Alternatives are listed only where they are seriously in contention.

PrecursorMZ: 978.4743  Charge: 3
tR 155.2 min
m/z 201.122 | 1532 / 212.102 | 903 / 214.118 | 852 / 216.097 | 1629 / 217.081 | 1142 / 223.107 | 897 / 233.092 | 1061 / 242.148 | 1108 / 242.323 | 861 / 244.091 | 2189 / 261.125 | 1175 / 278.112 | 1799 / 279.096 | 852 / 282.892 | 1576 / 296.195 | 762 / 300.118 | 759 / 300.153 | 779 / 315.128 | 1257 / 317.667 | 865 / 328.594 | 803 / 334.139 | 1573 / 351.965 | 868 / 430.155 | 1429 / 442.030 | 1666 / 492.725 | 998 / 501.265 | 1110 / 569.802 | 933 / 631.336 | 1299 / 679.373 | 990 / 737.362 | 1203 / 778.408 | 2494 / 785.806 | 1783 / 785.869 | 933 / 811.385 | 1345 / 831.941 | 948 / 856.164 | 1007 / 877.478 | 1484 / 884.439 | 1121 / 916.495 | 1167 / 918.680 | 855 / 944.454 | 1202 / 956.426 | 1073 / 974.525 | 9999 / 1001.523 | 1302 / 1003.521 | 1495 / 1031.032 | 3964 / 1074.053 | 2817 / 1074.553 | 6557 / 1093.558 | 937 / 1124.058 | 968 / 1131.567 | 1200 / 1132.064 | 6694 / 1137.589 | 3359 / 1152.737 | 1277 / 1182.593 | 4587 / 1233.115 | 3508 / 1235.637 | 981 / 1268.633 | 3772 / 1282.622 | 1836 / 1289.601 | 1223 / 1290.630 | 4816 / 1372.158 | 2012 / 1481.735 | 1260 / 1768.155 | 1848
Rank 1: NEADTASVVSMALYNVMYPVFNQLEK
Match confidence: probable
Molecular formula: C130H201N31O42S2
Precursor error: +0.8 ppm
Share of listed intensity explained: 28%
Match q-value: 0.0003
From protein: Programmed cell death 10a (PDCD10, A0A671Y9F4)
Protein's organism: Sparus aurata
Measured neutral mass: 2932.401 Da
Order taken from the database: N1-E2, T5-L13, N15-V16, N22-K26
Ion assignments:
m/z 201.122 | 1532 <unassigned> / 212.102 | 903 <unassigned> / 214.118 | 852 <unassigned> / 216.097 | 1629 <a2+> / 217.081 | 1142 <unassigned> / 223.107 | 897 <unassigned> / 233.092 | 1061 <unassigned> / 242.148 | 1108 <unassigned> / 242.323 | 861 <unassigned> / 244.091 | 2189 <b2+> / 261.125 | 1175 <unassigned> / 278.112 | 1799 <unassigned> / 279.096 | 852 <unassigned> / 282.892 | 1576 <unassigned> / 296.195 | 762 <unassigned> / 300.118 | 759 <unassigned> / 300.153 | 779 <unassigned> / 315.128 | 1257 <b3+> / 317.667 | 865 <unassigned> / 328.594 | 803 <unassigned> / 334.139 | 1573 <unassigned> / 351.965 | 868 <unassigned> / 430.155 | 1429 <b4+> / 442.030 | 1666 <unassigned> / 492.725 | 998 <unassigned> / 501.265 | 1110 <unassigned> / 569.802 | 933 <unassigned> / 631.336 | 1299 <y5+> / 679.373 | 990 <unassigned> / 737.362 | 1203 <unassigned> / 778.408 | 2494 <y6+> / 785.806 | 1783 <unassigned> / 785.869 | 933 <unassigned> / 811.385 | 1345 <unassigned> / 831.941 | 948 <unassigned> / 856.164 | 1007 <unassigned> / 877.478 | 1484 <y7+> / 884.439 | 1121 <unassigned> / 916.495 | 1167 <unassigned> / 918.680 | 855 <unassigned> / 944.454 | 1202 <unassigned> / 956.426 | 1073 <b10-H2O+> / 974.525 | 9999 <y8+> / 1001.523 | 1302 <unassigned> / 1003.521 | 1495 <unassigned> / 1031.032 | 3964 <unassigned> / 1074.053 | 2817 <unassigned> / 1074.553 | 6557 <unassigned> / 1093.558 | 937 <unassigned> / 1124.058 | 968 <unassigned> / 1131.567 | 1200 <unassigned> / 1132.064 | 6694 <unassigned> / 1137.589 | 3359 <y9+> / 1152.737 | 1277 <unassigned> / 1182.593 | 4587 <unassigned> / 1233.115 | 3508 <unassigned> / 1235.637 | 981 <unassigned> / 1268.633 | 3772 <y10+> / 1282.622 | 1836 <unassigned> / 1289.601 | 1223 <b13+> / 1290.630 | 4816 <unassigned> / 1372.158 | 2012 <unassigned> / 1481.735 | 1260 <y12+> / 1768.155 | 1848 <unassigned>

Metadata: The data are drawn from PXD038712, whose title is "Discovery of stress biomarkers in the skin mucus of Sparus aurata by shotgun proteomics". Organism: Sparus aurata. Enzyme used for proteolysis: trypsin. The mass spectrometer used for acquisition was Q Exactive.